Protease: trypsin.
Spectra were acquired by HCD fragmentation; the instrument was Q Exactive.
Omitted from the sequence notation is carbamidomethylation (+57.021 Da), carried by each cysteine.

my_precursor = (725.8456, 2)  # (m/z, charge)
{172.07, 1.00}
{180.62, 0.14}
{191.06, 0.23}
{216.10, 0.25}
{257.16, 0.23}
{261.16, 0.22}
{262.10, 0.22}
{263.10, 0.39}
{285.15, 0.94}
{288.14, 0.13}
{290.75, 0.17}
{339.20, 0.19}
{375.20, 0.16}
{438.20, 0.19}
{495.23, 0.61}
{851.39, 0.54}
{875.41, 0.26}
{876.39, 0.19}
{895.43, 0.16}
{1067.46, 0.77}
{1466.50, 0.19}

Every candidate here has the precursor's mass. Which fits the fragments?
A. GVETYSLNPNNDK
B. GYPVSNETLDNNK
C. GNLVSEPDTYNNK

Candidate C. b and y ions matched to peaks: 0 for A, 2 for B and 6 for C.

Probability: 0.99
Annotation: 172.07 = b2, 285.15 = b3, 1067.46 = y9, 851.39 = y7, 257.16 = a3, 261.16 = y2, 375.20 = y3, 895.43 = b9-18